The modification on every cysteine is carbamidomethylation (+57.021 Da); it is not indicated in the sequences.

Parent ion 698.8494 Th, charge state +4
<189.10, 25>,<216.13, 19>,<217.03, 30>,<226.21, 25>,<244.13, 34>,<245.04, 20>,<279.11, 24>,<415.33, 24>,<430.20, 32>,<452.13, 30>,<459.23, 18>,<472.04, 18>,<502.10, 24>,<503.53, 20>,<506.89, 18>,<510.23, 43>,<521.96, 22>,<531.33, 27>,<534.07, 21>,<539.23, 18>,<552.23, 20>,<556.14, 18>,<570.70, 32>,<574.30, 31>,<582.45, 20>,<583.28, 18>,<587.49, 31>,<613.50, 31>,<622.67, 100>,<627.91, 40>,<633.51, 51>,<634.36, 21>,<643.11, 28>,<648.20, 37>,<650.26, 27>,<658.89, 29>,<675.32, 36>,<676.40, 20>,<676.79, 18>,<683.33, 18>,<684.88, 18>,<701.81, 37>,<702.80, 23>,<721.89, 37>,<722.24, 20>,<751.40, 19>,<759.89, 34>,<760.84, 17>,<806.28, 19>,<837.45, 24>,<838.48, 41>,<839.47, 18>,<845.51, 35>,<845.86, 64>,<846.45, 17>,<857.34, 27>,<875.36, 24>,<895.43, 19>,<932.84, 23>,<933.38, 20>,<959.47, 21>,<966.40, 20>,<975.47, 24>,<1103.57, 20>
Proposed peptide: SETLKDNSEVGDN(+0.98)SLVQHPNRPLNK - moderate, 80% or another sequence or form - very low, 20%
Ion assignments: 838.48 is y7, 975.47 is y8, 701.81 is y12++, 759.89 is y13++, 506.89 is y13+++, 895.43 is y16++, 959.47 is y17++, 217.03 is b2, 875.36 is b8, 684.88 is b19+++, 857.34 is b8-H2O, 189.10 is a2, 552.23 is b10++ or y9++, 845.51 is y15++ or b16++, 1103.57 is y9 or b10, 839.47 is y7 M+1

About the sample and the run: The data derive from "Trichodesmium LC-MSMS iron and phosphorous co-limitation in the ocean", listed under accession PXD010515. organism=Trichodesmium erythraeum IMS101. Experimental condition: strain: IMS101. Protein cleavage by trypsin. Acquisition instrument: Orbitrap Fusion. MS2 resolution: low (0.5 m/z tolerance).